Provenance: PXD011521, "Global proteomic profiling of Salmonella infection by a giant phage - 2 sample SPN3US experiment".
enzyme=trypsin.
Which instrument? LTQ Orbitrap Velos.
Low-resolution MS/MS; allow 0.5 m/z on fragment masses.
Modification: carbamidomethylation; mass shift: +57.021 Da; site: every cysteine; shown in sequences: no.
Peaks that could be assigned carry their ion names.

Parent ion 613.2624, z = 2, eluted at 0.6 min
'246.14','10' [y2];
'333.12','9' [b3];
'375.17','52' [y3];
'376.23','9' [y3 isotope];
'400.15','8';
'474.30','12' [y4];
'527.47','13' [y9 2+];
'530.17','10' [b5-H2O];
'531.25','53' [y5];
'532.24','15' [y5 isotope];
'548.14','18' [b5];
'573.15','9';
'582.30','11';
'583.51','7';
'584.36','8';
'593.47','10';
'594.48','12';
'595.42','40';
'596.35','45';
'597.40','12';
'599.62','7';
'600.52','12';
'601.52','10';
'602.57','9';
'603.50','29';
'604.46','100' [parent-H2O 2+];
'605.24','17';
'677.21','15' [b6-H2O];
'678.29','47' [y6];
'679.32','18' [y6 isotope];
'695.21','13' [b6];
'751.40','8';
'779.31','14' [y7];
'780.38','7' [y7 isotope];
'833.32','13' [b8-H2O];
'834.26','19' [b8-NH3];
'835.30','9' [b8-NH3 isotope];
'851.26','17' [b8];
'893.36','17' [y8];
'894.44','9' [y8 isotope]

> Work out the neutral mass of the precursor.
M = (m/z − 1.00728) × 2 = 1224.510 Da.

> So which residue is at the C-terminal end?
Arginine (R).

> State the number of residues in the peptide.
The peptide has 11 residues.

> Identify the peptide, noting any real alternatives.
- DGCNTFGVEAR 99%

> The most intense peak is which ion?
The identity of the m/z 604.46 peak is parent-H2O 2+: the whole peptide after loss of water.

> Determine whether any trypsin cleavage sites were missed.
It has none.

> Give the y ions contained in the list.
y2, y3, y4, y5, y6, y7, y8 and y9.

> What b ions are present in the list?
b3, b5, b6 and b8.